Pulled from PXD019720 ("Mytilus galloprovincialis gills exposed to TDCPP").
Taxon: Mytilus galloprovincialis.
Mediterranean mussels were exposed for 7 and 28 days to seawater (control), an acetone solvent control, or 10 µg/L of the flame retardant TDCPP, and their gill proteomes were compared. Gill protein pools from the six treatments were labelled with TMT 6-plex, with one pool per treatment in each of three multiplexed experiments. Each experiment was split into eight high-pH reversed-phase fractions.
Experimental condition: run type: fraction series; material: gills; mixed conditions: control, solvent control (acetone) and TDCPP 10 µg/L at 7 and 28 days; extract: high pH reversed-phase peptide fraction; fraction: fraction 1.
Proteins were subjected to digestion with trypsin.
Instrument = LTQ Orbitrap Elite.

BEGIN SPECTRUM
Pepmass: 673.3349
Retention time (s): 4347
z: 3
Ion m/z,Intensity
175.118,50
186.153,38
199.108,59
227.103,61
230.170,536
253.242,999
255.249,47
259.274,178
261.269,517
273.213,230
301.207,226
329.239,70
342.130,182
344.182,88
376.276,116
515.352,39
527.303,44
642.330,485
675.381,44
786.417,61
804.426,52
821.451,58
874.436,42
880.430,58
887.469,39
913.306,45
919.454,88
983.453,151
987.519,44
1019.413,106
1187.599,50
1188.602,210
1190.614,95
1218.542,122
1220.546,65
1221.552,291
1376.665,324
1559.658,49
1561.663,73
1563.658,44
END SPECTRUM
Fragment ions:
cleaved tag 230.17
a1 273.21
b1 301.21
int. PED 342.13
y1 376.28
y2-NH3 515.35
b3 527.30
b4 642.33
y3-NH3 675.38
y4-NH3 804.43
y4 821.45
y5-NH3 919.45
b7 983.45
y9 1376.67
Ranked matches: {"[TMT6plex]-APEDPEDVDEC[Carbamidomethyl]RK[TMT6plex]": "99%"}
Calculated monoisotopic mass: 2016.9828 Da | Precursor mass error: +0.0 ppm | Explained intensity: 42% | Cleavages seen: 6 of 12
Likely also present: [TMT6plex]-ELNAETVANR, 2+, precursor 673.37. Ions: y1 175.12, b5 786.42, y8 874.44, b6 887.47, y9 987.52